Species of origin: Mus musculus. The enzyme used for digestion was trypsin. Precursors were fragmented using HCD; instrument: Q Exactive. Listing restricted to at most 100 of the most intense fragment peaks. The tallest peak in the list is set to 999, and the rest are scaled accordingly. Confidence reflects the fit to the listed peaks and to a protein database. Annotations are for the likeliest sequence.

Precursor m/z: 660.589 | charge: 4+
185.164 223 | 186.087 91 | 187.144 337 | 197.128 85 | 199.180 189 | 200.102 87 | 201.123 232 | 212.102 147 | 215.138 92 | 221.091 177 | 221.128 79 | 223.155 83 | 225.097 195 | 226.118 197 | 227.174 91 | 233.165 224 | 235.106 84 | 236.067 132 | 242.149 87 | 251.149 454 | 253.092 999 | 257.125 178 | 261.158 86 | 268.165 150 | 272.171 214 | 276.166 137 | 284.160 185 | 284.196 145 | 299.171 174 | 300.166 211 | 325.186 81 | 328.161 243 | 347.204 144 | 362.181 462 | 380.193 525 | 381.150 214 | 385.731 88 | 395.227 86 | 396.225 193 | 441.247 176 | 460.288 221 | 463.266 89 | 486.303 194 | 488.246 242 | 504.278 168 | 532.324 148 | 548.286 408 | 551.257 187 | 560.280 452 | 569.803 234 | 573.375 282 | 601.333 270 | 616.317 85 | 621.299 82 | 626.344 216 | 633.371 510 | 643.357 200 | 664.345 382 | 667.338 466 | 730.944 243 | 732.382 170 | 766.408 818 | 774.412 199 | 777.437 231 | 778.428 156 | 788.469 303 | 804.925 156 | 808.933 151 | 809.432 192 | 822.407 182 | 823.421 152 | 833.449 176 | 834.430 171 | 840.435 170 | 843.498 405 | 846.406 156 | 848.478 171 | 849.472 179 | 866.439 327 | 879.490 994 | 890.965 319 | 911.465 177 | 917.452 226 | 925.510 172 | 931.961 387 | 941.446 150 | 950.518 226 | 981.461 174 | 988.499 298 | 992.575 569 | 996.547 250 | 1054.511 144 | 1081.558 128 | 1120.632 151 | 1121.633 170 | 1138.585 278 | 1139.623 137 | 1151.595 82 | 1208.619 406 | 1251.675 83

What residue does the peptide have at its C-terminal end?
Arginine (R)

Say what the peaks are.
276.17: y2 +TR, 347.20: y3 +A, 460.29: y4 +L, 573.38: y5 +L, 788.47: y7 +QS, 925.51: y8 +H, 463.27: y8++, 996.55: y9 +A, 808.93: y14++, 866.44: y15++ +D, 931.96: y16++ +M, 988.50: y17++ +L, 253.09: b2 +N[Deamidated]H, 381.15: b3 +Q, 551.26: b5 +GL, 664.35: b6 +L, 777.44: b7 +L, 822.41: b14++, 385.73: y7-H2O++, 236.07: b2-NH3, 917.45: b16-H2O++, 981.46: b17-H2O++, 225.10: a2, 284.20: internal-GLL, 299.17: internal-QGL, 809.43: y14++ isotope

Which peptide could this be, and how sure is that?
1. N[Deamidated]HQGLLLMDTTFRDAHQSLLATR | high, 95%

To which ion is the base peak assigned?
m/z 253.092 is identified as b2, representing the first 2 residues (NH), charge 1+.

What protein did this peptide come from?
Pyruvate carboxylase, mitochondrial (Pc, Q05920), residues 559 to 581 (not unique: other genes encoding it, 1).

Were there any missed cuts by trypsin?
Missed cleavages: 1; C-terminal to R13.

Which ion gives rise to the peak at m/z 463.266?
Assignment for m/z 463.266: y8++, i.e. the last 8 residues (HQSLLATR), charge 2+.